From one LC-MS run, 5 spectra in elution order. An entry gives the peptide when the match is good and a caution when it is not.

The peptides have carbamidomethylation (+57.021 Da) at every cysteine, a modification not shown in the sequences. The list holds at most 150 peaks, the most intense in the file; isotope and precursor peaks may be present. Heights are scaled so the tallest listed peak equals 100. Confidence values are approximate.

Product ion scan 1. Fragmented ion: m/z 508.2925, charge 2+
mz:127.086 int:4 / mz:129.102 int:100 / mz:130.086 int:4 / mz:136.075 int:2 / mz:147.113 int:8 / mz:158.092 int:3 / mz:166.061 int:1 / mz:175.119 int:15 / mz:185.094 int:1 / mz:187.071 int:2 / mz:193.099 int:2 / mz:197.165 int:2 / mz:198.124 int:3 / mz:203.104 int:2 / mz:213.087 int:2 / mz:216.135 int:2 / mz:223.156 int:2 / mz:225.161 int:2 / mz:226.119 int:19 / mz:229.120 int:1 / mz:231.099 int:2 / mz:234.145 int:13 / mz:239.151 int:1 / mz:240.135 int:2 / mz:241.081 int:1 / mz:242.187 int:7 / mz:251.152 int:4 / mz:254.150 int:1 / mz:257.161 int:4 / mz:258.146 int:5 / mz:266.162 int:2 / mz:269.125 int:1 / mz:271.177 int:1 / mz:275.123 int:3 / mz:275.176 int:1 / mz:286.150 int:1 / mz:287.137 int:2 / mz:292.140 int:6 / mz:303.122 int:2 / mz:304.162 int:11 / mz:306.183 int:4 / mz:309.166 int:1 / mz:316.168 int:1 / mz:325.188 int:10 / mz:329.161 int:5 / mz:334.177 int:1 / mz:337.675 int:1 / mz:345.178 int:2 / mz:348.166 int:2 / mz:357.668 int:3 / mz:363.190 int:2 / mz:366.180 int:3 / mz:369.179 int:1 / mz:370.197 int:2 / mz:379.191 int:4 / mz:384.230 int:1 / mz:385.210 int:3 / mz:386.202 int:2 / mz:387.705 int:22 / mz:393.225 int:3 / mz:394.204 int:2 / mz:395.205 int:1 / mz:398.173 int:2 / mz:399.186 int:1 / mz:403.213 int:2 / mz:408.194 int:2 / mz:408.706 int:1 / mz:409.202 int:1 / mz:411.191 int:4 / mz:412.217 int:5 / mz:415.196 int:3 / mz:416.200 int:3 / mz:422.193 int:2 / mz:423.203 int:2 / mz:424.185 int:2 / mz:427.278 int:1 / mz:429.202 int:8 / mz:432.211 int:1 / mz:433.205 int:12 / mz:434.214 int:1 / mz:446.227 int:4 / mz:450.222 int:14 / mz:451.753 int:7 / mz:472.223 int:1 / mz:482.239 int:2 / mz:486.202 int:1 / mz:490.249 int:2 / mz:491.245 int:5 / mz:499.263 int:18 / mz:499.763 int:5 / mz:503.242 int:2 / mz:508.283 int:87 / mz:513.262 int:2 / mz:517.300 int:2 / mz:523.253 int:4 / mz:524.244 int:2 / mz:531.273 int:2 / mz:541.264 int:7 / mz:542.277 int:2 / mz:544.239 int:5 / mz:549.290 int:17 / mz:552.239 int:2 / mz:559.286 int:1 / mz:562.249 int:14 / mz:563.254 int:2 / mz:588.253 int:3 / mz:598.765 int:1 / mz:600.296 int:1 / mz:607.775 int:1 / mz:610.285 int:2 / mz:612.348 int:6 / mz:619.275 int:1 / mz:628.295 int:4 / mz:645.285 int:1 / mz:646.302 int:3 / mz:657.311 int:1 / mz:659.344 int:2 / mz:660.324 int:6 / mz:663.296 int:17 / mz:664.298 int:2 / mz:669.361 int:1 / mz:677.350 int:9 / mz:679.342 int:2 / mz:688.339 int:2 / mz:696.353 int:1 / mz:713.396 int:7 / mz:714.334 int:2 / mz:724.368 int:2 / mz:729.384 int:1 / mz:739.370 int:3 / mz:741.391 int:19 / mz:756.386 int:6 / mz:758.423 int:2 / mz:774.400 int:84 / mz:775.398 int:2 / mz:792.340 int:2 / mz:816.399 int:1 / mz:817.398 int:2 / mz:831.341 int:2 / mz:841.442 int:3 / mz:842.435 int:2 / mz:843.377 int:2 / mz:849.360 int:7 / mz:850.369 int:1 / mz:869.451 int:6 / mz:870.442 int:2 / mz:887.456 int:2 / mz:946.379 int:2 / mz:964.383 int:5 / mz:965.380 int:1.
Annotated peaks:
- 147.113: y1
- 234.145: y2
- 363.190: y3
- 450.222: y4
- 549.290: y5
- 677.350: y6
- 774.400: y7
- 387.705: y7^2
- 451.753: y8^2
- 242.187: b2
- 129.102: y1-H2O
- 130.086: y1-NH3
- 216.135: y2-H2O
- 345.178: y3-H2O
- 432.211: y4-H2O
- 659.344: y6-H2O
- 660.324: y6-NH3
- 756.386: y7-H2O
- 379.191: y7-NH3^2
- 225.161: b2-NH3
- 275.176: b5-NH3^2
- 325.188: int PQV
- 541.264: int PQVSE
- 628.295: int PQVSES
- 775.398: y7 isotope
Likeliest peptide: LKPQVSESK
Posterior probability: 0.99
Next best: none in contention
Stretches of unproven order: none

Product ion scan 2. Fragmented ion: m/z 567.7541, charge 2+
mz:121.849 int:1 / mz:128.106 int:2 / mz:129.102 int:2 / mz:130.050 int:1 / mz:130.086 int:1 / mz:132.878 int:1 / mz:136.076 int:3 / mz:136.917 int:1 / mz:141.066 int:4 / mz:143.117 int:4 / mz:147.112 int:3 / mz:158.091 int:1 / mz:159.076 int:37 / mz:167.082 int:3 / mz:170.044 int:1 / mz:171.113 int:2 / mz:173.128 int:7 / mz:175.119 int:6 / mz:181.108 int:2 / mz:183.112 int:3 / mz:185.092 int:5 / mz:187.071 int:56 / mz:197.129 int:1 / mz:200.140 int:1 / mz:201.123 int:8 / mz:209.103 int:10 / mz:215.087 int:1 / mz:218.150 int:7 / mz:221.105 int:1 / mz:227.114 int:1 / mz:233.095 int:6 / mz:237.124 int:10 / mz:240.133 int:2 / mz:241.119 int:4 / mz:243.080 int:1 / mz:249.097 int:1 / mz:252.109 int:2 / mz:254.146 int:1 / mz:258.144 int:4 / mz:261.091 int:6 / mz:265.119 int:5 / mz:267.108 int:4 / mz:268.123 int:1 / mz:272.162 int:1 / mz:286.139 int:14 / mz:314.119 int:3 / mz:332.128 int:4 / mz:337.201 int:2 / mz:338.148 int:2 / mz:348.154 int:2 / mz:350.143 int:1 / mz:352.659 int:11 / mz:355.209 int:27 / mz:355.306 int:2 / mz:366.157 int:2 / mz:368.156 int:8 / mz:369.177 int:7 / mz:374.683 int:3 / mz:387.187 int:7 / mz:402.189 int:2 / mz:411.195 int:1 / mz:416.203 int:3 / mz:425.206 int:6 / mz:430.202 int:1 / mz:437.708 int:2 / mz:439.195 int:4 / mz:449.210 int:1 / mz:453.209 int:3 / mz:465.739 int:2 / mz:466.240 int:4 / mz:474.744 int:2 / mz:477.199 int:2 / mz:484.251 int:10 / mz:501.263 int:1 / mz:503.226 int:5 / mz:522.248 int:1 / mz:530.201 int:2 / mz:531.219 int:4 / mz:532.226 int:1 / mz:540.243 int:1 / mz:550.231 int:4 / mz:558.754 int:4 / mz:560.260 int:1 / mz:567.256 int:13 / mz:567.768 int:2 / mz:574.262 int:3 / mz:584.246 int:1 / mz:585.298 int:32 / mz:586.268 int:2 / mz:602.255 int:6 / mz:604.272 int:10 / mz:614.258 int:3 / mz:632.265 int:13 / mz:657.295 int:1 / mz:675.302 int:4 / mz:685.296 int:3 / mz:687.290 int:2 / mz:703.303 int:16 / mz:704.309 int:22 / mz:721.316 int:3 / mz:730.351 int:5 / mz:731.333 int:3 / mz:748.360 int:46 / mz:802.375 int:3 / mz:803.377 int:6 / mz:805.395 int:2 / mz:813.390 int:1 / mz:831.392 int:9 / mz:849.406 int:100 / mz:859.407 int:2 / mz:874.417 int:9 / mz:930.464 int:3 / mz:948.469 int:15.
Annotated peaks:
- 175.119: y1
- 453.209: y3
- 704.309: y5
- 352.659: y5^2
- 803.377: y6
- 402.189: y6^2
- 874.417: y7
- 437.708: y7^2
- 503.226: y8^2
- 261.091: b2
- 332.128: b3
- 158.091: y1-NH3
- 550.231: y4-NH3
- 687.290: y5-NH3
- 243.080: b2-H2O
- 314.119: b3-H2O
- 233.095: a2
- 558.754: precursor-H2O^2
- 136.076: immonium Y
Likeliest peptide: EMAVHNYDR
Posterior probability: 0.90
Next best: none in contention
Stretches of unproven order: H5-N6, Y7-D8
Looks chimeric with: DAVTYTEHAK/2 at m/z 567.78, with y1 147.112, b2 187.071, y2 218.150, b3 286.139, y3 355.209, b4 387.187, y4 484.251, y5 585.298, y6 748.360, y7 849.406

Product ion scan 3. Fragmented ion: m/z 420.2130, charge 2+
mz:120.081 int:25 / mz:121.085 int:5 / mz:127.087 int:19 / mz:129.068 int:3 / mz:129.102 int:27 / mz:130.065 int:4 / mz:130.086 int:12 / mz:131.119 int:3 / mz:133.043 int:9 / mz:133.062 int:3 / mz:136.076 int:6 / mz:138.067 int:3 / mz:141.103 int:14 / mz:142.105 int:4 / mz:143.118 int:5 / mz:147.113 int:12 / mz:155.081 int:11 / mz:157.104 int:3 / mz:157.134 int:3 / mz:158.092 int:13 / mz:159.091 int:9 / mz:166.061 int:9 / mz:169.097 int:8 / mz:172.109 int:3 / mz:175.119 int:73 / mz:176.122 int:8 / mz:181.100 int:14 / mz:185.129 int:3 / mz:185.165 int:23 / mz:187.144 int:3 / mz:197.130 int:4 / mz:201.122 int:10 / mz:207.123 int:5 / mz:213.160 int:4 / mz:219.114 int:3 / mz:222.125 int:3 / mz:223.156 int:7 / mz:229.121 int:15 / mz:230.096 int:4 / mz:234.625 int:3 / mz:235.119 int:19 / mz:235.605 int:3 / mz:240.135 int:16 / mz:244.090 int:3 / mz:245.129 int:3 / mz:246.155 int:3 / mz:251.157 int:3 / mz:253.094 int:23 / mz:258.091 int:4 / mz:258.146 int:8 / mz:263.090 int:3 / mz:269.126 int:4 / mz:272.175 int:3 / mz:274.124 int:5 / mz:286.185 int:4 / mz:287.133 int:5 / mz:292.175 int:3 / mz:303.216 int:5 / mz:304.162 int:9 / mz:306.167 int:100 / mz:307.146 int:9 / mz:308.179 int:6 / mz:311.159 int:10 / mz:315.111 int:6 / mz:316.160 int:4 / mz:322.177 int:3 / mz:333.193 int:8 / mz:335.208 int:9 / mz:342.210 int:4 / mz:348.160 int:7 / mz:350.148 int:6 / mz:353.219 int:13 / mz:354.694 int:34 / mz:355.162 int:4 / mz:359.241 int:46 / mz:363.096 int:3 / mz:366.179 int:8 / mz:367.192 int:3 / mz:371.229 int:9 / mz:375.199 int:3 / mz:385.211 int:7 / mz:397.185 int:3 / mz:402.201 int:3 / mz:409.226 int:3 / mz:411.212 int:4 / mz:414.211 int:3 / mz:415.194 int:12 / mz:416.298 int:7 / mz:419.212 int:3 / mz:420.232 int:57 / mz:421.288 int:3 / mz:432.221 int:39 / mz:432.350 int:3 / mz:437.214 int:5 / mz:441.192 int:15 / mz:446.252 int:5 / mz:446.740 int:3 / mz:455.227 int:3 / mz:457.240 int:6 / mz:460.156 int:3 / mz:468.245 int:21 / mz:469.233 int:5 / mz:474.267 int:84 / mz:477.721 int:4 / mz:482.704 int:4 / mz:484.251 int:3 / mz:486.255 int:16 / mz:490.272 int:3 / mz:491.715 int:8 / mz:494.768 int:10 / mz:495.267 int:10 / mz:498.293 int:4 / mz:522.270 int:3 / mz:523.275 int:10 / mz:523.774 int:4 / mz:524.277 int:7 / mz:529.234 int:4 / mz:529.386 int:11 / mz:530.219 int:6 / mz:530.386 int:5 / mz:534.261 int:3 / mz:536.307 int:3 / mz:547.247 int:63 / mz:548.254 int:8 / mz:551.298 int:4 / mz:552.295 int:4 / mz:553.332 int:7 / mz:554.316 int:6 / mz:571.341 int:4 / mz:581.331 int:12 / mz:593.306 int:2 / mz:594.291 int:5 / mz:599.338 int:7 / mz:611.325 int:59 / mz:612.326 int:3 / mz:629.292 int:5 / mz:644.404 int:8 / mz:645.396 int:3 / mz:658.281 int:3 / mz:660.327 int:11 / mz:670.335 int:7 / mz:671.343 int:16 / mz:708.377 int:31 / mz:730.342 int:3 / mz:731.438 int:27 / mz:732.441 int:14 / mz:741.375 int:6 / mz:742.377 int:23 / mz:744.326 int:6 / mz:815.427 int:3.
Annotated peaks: none made
Likeliest peptide: no confident match

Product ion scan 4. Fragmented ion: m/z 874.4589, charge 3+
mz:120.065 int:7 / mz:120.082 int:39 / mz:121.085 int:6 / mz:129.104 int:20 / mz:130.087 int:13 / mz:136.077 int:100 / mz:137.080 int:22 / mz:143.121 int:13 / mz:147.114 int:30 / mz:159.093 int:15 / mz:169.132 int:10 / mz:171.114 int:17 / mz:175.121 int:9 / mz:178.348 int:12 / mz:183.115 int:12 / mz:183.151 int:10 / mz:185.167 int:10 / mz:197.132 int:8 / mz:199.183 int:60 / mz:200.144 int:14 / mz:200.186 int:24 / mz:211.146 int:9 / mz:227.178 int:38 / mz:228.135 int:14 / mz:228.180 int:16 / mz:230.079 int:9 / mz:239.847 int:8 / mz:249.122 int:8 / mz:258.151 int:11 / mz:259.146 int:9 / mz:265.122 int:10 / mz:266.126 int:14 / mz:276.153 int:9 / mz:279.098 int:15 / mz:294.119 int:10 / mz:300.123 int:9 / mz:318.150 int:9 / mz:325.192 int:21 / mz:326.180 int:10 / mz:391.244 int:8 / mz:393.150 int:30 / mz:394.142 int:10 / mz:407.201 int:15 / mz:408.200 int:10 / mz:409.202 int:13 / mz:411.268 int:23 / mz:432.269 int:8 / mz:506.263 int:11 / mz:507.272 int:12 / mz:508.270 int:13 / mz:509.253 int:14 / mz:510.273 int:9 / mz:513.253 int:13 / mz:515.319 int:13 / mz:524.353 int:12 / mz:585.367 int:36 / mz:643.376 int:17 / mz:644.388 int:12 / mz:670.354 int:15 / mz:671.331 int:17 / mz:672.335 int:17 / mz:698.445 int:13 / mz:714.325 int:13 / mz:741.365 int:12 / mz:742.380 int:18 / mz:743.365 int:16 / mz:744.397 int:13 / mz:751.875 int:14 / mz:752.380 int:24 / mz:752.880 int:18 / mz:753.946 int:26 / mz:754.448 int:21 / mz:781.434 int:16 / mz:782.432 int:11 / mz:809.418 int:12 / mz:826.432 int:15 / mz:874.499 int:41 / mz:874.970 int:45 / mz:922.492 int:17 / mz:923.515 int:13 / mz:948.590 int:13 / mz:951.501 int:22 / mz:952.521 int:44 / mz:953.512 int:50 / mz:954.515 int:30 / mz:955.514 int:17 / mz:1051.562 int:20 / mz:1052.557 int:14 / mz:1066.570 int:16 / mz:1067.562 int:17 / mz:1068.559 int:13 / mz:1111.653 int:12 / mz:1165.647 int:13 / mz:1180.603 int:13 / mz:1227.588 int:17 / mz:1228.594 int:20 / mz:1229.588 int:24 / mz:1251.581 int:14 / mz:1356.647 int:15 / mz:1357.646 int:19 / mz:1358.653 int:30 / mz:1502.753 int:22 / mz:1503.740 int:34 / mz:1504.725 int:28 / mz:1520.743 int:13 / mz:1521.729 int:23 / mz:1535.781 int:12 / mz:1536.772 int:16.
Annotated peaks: none made
Likeliest peptide: unknown

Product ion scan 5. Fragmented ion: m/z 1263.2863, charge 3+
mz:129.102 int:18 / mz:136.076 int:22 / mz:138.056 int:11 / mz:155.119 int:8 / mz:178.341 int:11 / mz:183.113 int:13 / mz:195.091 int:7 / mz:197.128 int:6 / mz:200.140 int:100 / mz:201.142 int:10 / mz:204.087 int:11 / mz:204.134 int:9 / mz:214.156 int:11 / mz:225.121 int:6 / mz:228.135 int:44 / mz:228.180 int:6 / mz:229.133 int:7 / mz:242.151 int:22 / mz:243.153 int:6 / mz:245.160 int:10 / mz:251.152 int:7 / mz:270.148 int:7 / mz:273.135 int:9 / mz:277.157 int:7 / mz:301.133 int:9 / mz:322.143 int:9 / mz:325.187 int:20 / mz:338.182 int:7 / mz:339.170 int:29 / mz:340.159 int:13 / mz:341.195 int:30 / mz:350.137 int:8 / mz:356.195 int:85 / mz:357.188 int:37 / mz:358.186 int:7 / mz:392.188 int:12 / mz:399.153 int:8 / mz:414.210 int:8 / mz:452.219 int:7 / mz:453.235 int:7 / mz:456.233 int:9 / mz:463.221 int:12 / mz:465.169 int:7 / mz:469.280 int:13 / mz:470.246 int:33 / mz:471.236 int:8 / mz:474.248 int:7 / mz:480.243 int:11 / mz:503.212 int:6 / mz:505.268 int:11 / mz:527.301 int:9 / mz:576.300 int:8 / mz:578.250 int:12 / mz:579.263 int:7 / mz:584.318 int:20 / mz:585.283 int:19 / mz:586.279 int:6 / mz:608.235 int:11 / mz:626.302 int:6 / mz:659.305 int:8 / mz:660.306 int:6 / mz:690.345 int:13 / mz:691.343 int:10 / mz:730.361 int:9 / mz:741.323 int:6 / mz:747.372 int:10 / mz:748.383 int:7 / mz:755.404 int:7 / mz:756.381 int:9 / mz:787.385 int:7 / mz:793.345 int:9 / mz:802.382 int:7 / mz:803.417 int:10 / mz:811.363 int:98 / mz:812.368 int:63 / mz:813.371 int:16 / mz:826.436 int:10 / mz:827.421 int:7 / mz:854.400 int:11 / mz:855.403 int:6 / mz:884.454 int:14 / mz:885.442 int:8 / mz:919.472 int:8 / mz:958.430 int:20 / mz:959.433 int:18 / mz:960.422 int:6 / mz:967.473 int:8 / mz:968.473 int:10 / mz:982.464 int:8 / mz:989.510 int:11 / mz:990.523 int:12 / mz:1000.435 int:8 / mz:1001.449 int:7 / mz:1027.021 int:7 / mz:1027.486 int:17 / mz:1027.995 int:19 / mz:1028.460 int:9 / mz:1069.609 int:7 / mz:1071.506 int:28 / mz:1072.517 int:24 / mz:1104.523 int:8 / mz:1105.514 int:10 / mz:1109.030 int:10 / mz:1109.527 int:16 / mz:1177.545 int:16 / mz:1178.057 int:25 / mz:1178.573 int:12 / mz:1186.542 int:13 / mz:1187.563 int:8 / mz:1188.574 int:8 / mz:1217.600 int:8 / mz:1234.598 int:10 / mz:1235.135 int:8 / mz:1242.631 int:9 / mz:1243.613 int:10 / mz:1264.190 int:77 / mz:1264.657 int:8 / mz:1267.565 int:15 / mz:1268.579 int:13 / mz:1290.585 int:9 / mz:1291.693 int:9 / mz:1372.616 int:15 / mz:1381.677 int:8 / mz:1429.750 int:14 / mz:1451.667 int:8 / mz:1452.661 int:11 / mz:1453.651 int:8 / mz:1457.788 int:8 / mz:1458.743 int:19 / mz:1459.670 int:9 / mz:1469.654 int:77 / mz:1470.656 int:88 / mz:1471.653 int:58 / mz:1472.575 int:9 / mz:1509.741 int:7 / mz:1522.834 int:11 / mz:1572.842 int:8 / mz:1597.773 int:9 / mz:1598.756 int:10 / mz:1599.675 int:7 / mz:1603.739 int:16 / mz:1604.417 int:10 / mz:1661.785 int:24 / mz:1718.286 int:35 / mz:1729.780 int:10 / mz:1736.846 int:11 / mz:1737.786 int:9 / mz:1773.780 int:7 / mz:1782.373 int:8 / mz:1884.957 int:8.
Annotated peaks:
- 204.134: y2
- 341.195: y3
- 811.363: y7
- 958.430: y8
- 1071.506: y9
- 1186.542: y10
- 1372.616: y12
- 1469.654: y13
- 1597.773: y14
- 228.135: b2
- 356.195: b3
- 469.280: b4
- 747.372: b6
- 129.102: y1-H2O
- 793.345: y7-H2O
- 1451.667: y13-H2O
- 338.182: b3-H2O
- 339.170: b3-NH3
- 200.140: a2
- 325.187: int PVQ
- 350.137: int DYA
- 399.153: int PGED
- 456.233: int PVQM
- 463.221: int LDYA
- 505.268: int DLYL
- 527.301: int YLIH
- 608.235: int PEDEH
- 659.305: int PGEDLF
- 136.076: immonium Y
- 201.142: a2 isotope
- 660.306: int PGEDLF isotope
- 812.368: y7 isotope
- 813.371: y7 2nd isotope
- 959.433: y8 isotope
- 1072.517: y9 isotope
- 1452.661: y13-H2O isotope
- 1470.656: y13 isotope
- 1471.653: y13 2nd isotope
Likeliest peptide: NLQLDYADLYLIHYPVQMKPGEDLFPEDEHGK
Posterior probability: 0.90
Next best: none in contention
Stretches of unproven order: N1-L2, D5-Y6, A7-M18, G21-E22, P26-E29, G31-K32

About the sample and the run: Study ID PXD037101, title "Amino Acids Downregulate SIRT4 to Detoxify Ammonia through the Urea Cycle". Sampled organism(s): Mus musculus. The study asks how amino acids regulate ammonia removal and shows that SIRT4 removes lysine carbamylation from ornithine transcarbamylase (OTC K307) to inactivate it. These two runs are carbamyl-lysine-enriched peptide analyses of mouse liver, used to screen for carbamylated proteins. Sample conditions: material: liver; extract: carbamyl-lysine peptide immunoenrichment. Protein cleavage by trypsin. The mass spectrometer used was Orbitrap Fusion Lumos, with HCD as the fragmentation method.